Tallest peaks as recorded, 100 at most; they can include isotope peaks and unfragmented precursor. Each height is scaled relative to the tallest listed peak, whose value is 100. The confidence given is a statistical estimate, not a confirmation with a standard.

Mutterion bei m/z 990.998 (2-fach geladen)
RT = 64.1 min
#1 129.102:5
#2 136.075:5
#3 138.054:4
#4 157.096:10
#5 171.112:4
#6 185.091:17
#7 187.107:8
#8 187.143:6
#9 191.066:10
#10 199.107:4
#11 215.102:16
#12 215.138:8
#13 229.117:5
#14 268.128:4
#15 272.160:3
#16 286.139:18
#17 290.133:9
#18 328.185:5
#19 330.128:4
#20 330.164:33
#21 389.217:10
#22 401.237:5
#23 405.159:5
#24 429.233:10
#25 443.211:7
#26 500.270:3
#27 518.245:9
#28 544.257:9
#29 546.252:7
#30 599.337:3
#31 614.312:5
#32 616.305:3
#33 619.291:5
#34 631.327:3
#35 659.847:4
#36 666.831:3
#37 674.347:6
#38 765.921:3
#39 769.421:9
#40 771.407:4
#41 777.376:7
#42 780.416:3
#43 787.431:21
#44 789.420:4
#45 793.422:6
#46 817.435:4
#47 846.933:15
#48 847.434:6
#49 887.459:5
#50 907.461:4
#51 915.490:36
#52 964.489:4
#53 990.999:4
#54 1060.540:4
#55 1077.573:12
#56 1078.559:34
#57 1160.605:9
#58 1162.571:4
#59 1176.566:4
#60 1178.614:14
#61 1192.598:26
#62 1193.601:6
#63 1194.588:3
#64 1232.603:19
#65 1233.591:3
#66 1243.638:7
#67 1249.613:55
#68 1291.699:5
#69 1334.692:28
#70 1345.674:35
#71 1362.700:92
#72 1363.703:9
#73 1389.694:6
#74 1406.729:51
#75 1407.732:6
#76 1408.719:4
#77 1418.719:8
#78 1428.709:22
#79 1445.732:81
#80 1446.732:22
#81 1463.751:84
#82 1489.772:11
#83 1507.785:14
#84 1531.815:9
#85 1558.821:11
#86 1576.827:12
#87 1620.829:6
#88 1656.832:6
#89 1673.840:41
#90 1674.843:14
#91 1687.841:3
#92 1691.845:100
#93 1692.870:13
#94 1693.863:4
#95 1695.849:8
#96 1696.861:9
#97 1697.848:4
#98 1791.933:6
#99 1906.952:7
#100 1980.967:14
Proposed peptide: SPTPYKIQYNGLTLDVDG
Estimated confidence: confident, 99%
Also possible: nothing close
PTMs: none
Calculated mass: 1979.9840 Da
Explained intensity: 72%
Source protein: protein-tyrosine-phosphatase (PTPRS, E1BIU8)
Protein's organism: Bos taurus
Measured neutral mass: 1979.981 Da
Ion assignments: 136.075 imm Y, 157.096 a2+, 171.112 internal GL, 185.091 b2+, 187.107 internal DV-CO, 187.143 internal LT-CO, 191.066 y2+, 199.107 internal PT, 215.102 internal DV, 215.138 internal LT, 229.117 internal LD, 268.128 b3-H2O+, 272.160 internal GLT, 286.139 b3+, 290.133 y3+, 328.185 internal LDV, 330.128 internal DVD, 330.164 internal TLD, 389.217 internal PYK, 405.159 y4+, 429.233 internal TLDV, 443.211 internal LDVD, 518.245 y5+, 546.252 b5+, 616.305 b11-H2O++, 619.291 y6+, 674.347 b6+, 769.421 b7-H2O+, 787.431 b7+, 793.422 internal PYKIQY, 887.459 b16-NH3++, 915.490 b8+, 990.999 parent++, 1060.540 b9-H2O+, 1078.559 b9+, 1192.598 b10+, 1193.601 b10+ M+1, 1232.603 b11-NH3+, 1249.613 b11+, 1345.674 b12-NH3+, 1362.700 b12+, 1363.703 b12+ M+1, 1418.719 y13-NH3+, 1445.732 b13-H2O+, 1446.732 b13-H2O+ M+1, 1463.751 b13+, 1558.821 b14-H2O+, 1576.827 b14+, 1673.840 b15-H2O+, 1674.843 b15-H2O+ M+1, 1691.845 b15+, 1695.849 y15+, 1696.861 y15+ M+1

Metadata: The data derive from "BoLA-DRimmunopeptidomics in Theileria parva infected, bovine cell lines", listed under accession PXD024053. The sample was obtained from Bos taurus. Immunopeptidomics of Theileria parva-infected bovine lymphocyte cell lines with defined BoLA genotypes, to identify parasite peptides presented by BoLA-I and BoLA-DR as candidate T-cell antigens. These runs hold BoLA-DR (ILA-21) eluted peptides from individual cell lines, split into pooled odd and even HPLC fractions. The analysis was done without digesting the sample with a protease.